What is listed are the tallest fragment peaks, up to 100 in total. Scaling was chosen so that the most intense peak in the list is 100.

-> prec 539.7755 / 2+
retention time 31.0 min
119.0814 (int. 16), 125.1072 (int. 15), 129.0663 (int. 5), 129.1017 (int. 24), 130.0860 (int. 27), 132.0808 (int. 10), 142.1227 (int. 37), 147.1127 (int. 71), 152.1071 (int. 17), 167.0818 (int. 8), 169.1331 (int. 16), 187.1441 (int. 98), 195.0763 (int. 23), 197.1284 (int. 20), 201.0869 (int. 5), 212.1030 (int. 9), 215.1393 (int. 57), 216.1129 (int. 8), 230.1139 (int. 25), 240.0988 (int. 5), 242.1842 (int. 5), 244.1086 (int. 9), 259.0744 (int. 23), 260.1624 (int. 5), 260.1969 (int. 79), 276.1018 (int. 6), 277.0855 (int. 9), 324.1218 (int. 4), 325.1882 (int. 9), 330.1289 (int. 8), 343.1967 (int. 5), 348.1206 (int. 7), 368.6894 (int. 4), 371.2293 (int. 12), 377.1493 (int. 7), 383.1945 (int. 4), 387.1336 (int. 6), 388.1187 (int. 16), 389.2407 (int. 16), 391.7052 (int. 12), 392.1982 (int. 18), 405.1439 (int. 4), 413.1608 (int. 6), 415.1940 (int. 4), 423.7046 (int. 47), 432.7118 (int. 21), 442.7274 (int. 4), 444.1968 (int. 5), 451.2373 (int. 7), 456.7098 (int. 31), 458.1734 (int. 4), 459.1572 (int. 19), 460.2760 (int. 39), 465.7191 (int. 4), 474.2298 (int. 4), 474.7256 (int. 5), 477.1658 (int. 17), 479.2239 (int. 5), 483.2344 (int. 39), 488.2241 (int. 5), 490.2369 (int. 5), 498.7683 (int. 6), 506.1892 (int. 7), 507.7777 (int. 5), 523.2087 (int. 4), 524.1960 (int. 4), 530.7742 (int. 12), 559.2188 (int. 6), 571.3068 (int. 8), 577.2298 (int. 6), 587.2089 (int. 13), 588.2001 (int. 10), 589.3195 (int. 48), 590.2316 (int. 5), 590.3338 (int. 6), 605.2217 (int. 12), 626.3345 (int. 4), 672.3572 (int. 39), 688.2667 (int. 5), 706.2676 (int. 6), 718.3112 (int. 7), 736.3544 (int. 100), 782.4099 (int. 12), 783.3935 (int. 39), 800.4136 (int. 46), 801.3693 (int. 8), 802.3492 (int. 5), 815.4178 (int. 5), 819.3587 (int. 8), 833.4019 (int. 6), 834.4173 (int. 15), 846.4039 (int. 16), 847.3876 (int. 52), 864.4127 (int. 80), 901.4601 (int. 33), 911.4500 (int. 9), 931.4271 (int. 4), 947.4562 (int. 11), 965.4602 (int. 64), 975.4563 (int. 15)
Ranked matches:
  LTQM[+15.9949]EAEIK | secure, 99%
Chemical formula: C45H79N11O17S
Monoisotopic mass: 1077.5376 Da
Precursor error: -1.1 ppm
Share of listed intensity explained: 70%
Source protein: Translation elongation factor EF1B beta/delta subunit guanine nucleotide exchange domain-containing protein (RvY_12384-1, A0A1D1VNJ5)
Location: 43-51
Protein's organism: Ramazzottius varieornatus
Observed mass: 1077.536 Da
Stretches of unproven order: none
What each peak is: 736.3544 -> y6 | 187.1441 -> a2 | 864.4127 -> y7 | 260.1969 -> y2 | 147.1127 -> y1 | 965.4602 -> y8 | 215.1393 -> b2 | 847.3876 -> y7-NH3 | 589.3195 -> y5 | 423.7046 -> y7-H2O++ | 800.4136 -> y7-CH4SO | 460.2760 -> y4 | 483.2344 -> y8++ | 672.3572 -> y6-CH4SO | 901.4601 -> y8-CH4SO | 130.0860 -> y1-NH3 | 230.1139 -> internal-TQ | 129.1017 -> y1-H2O | 259.0744 -> internal-M[+15.9949]E-H2O | 432.7118 -> y7++ | 197.1284 -> b2-H2O | 477.1658 -> internal-M[+15.9949]EAE | 389.2407 -> y3 | 846.4039 -> y7-H2O | 530.7742 -> p-H2O++ | 371.2293 -> y3-H2O | 947.4562 -> y8-H2O | 325.1882 -> b3-H2O | 277.0855 -> internal-M[+15.9949]E | 212.1030 -> internal-TQ-H2O | 571.3068 -> y5-H2O | 819.3587 -> b7 | 330.1289 -> internal-EAE | 348.1206 -> internal-M[+15.9949]EA | 506.1892 -> internal-TQM[+15.9949]E | 377.1493 -> internal-TQM[+15.9949] | 451.2373 -> y8-CH4SO++ | 387.1336 -> internal-QM[+15.9949]E-H2O | 276.1018 -> internal-QM[+15.9949] | 242.1842 -> y2-H2O | 490.2369 -> b4 | 474.7256 -> y8-NH3++ | 201.0869 -> internal-EA | 343.1967 -> b3 | 507.7777 -> p-CH4SO++ | 405.1439 -> internal-QM[+15.9949]E | 474.2298 -> y8-H2O++

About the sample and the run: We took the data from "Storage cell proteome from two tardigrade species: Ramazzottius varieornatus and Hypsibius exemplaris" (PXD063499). The study covers Ramazzottius varieornatus and Hypsibius exemplaris. Protein cleavage by trypsin. Acquisition details: instrument Orbitrap Exploris 480, fragmentation HCD.